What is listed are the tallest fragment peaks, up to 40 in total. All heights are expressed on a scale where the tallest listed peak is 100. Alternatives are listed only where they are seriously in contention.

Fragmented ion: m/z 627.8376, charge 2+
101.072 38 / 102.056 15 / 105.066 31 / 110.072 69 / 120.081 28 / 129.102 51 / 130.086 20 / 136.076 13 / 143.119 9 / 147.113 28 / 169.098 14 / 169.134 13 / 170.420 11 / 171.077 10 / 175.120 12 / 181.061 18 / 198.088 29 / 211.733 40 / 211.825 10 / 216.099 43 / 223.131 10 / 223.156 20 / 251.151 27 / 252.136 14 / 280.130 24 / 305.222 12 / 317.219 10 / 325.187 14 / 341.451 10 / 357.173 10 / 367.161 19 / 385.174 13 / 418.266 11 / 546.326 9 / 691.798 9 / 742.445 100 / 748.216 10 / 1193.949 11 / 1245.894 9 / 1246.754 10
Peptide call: (-17.03)-QSVSQPVQTGLK (99%)
Modifications: cyclisation to pyroglutamate on the N-terminus; Calculated mass: 1253.6616 Da; Precursor mass error: -0.7 ppm; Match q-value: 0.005; Taxon: Cupriavidus necator; Neutral mass: 1253.661 Da; Stretches of unproven order: Q1-S4, P6-V7, G10-L11
Fragment annotation:
101.072: immonium Q
129.102: y1-H2O
130.086: y1-NH3
147.113: y1
171.077: a2
181.061: b2-H2O
280.130: b3-H2O
317.219: y3
325.187: int(QPV)
367.161: b4-H2O
385.174: b4
418.266: y4
546.326: y5
742.445: y7

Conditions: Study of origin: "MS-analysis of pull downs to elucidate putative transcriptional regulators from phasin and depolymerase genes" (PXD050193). The sample comes from Cupriavidus necator H16. Sample details: strain: Re2058/pCB113 (derived from H16); material: promoter pull-down eluate from crude protein extract; medium: mineral salts medium with canola oil and urea; treatment: promoter DNA pull-down. The protease here was trypsin. Spectrometer: Q Exactive HF. Fragment peaks have been charge-reduced to 1+ wherever their charge could be determined.